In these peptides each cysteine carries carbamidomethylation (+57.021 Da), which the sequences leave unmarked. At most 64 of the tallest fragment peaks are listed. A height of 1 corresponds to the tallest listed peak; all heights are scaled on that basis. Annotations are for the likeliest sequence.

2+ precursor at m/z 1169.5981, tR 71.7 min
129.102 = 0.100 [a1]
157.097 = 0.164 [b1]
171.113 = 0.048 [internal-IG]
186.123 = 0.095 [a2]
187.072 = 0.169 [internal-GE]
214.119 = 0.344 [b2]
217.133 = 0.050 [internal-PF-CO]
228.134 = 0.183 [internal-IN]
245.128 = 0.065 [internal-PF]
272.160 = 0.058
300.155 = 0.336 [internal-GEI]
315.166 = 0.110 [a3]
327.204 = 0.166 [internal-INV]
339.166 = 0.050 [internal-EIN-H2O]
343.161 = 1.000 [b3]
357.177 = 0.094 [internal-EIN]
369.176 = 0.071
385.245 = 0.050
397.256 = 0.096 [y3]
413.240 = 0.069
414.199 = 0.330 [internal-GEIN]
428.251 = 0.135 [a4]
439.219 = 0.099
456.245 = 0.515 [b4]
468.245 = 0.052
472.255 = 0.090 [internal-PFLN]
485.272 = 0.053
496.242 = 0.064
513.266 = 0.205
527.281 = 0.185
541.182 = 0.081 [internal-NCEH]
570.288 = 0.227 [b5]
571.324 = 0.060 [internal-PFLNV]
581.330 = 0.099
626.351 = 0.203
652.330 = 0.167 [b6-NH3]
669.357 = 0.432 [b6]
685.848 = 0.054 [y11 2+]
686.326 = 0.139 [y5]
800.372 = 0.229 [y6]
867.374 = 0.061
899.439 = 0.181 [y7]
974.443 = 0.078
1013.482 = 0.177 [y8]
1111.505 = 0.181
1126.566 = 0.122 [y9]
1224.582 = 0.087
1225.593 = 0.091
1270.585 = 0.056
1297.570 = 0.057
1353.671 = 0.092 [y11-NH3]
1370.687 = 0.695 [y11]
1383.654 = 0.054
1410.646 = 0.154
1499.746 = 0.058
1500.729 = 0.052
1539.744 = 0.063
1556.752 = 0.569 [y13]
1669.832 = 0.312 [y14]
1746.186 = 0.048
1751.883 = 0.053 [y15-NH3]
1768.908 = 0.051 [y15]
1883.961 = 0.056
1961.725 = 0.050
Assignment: [+43.0058]-LGEINVIGEPFLNVNCEHIK, probability 0.99
Formula: C103H164N28O32S | Cleavages seen: 14 of 19 | Species: Homo sapiens

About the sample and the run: The material is from Homo sapiens. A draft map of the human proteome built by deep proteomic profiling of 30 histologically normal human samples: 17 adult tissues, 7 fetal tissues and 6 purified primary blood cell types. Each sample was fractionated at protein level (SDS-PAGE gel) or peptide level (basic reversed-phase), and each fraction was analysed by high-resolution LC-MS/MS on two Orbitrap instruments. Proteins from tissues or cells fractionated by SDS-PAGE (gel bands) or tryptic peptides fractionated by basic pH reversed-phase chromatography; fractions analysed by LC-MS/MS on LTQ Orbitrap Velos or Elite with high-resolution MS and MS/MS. Sample details: clinical group: histologically normal; time: adult; material: CD4+ T cells; extract: basic reversed-phase peptide fractionation; method: basic reversed-phase fractionation, LTQ Orbitrap Elite; fraction: 16. Digest: trypsin. MS2 fragmentation method: HCD.